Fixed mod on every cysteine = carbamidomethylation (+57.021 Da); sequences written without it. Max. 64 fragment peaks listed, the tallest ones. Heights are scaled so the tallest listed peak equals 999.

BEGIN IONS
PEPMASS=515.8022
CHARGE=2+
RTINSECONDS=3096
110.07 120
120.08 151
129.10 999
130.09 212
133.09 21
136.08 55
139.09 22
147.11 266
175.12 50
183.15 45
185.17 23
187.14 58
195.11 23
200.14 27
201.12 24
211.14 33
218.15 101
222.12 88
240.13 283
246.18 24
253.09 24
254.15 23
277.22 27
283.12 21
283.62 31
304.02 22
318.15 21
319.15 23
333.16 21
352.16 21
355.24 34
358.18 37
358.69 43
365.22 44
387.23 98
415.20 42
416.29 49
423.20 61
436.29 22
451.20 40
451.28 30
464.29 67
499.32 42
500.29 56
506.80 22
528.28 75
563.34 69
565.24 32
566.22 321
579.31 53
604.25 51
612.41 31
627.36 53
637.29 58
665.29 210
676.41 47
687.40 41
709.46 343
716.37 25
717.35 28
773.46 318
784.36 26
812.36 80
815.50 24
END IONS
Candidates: {"EKPLM[Oxidation]GLVK": 0.99}
Mods: oxidation on M5 | Molecular formula: C46H83N11O13S | Error: +0.6 ppm | Matched intensity: 55% | Backbone bonds with an ion: 6 of 8 | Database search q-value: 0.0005 | Precursor neutral mass: 1029.590 Da
Fragment ions: 147.11 [y1], 246.18 [y2], 416.29 [y4], 676.41 [y6], 773.46 [y7], 387.23 [y7^2+], 451.28 [y8^2+], 129.10 [y1-18], 130.09 [y1-17], 499.32 [y5-64], 612.41 [y6-64], 709.46 [y7-64], 355.24 [y7-64^2+], 240.13 [b2-18], 506.80 [prec-18^2+], 318.15 [LM[Oxidation]G internal], 358.18 [PLM[Oxidation] internal], 528.28 [PLM[Oxidation]GL internal], 627.36 [PLM[Oxidation]GLV internal]

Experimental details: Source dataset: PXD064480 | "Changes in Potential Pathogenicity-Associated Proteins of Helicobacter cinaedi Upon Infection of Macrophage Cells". Sample origin: Helicobacter cinaedi CCUG 18818 = ATCC BAA-847. Sample conditions: strain: ATCC BAA-847. Proteins were proteolysed with trypsin. Note that the instrument was Q Exactive HF.